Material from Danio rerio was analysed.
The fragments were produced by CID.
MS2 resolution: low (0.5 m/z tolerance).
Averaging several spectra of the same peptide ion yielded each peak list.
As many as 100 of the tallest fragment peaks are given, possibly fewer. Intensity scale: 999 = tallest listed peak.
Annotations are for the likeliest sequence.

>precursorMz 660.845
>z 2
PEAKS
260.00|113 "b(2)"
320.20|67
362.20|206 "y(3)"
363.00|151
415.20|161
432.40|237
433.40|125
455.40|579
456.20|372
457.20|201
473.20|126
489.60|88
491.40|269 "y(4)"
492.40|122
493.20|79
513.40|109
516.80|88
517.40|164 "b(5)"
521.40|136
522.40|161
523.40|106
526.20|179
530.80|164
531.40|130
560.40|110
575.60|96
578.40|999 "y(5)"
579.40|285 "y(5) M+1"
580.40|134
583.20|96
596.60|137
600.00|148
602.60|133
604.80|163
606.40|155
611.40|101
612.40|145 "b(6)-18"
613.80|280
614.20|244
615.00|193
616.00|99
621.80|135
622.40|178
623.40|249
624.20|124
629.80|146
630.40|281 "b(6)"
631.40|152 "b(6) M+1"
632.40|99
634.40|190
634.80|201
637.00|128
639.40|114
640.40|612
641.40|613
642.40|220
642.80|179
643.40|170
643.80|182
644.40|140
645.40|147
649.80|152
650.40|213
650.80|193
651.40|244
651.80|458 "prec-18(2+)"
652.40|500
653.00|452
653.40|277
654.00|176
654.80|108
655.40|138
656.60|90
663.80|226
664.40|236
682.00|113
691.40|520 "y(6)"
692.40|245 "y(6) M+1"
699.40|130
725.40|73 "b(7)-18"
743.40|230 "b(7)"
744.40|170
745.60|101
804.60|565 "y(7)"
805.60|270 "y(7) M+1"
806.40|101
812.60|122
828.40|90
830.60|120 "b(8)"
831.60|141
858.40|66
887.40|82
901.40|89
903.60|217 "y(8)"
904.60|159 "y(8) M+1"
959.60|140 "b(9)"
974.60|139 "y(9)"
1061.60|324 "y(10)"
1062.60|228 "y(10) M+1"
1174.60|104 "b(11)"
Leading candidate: VC[+57.0215]SAVLISESQK
ID confidence: 0.99
Intensity explained: 32% | Order not shown by the fragments: V1-C2, S10-Q11